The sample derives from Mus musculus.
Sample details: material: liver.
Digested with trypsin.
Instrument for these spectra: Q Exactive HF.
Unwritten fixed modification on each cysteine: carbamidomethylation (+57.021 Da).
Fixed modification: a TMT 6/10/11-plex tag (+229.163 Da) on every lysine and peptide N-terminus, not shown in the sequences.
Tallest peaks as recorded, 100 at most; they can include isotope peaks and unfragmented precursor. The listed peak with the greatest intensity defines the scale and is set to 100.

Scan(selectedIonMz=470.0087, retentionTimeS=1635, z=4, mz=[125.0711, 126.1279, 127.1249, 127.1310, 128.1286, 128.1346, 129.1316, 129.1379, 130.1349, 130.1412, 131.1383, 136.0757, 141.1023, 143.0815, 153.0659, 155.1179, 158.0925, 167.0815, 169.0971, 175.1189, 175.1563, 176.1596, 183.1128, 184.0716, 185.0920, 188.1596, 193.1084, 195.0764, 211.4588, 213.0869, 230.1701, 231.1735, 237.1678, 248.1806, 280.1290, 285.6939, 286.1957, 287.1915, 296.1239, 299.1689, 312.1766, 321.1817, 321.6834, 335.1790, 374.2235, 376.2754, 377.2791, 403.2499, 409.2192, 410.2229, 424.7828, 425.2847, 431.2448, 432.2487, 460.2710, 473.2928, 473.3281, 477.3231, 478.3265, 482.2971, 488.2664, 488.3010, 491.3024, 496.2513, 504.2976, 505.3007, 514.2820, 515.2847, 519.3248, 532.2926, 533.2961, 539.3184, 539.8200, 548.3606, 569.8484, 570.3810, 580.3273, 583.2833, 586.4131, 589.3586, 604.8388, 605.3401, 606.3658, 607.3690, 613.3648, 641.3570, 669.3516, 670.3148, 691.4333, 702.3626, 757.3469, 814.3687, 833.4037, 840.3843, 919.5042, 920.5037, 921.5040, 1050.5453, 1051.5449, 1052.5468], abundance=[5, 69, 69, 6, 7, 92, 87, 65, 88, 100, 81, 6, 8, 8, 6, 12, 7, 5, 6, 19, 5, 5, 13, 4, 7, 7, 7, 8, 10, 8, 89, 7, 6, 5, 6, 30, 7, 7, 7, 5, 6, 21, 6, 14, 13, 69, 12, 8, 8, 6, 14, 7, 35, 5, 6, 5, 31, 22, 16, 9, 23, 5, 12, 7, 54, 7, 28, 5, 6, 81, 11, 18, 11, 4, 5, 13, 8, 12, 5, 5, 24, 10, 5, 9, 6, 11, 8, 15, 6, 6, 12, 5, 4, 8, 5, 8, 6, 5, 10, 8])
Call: GSGTHMNDKDK - 0.99
Theoretical neutral mass: 1876.0081 Da; Mass error: -1.3 ppm; Matched intensity: 69%; Bonds covered: 10 of 10; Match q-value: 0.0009; Source protein: Basigin (Bsg, P18572); Observed mass: 1876.006 Da
Fragment matches:
376.28 y1
491.30 y2
424.78 y3^2+
482.30 y4^2+
539.32 y5^2+
604.84 y6^2+
287.19 b1
374.22 b2
431.24 b3
532.29 b4
669.35 b5
335.18 b5^2+
473.29 y2-18
514.28 b4-18
403.25 a3
504.30 a4
641.36 a5
702.36 internal NDKD
230.17 whole tag
126.13 reporter
127.12 reporter
127.13 reporter
128.13 reporter
128.13 reporter
129.13 reporter
129.14 reporter
130.13 reporter
130.14 reporter
131.14 reporter
231.17 whole tag isotope
377.28 y1 isotope
425.28 y3^2+ isotope
432.25 b3 isotope
505.30 a4 isotope
515.28 b4-18 isotope
533.30 b4 isotope
539.82 y5^2+ isotope
605.34 y6^2+ isotope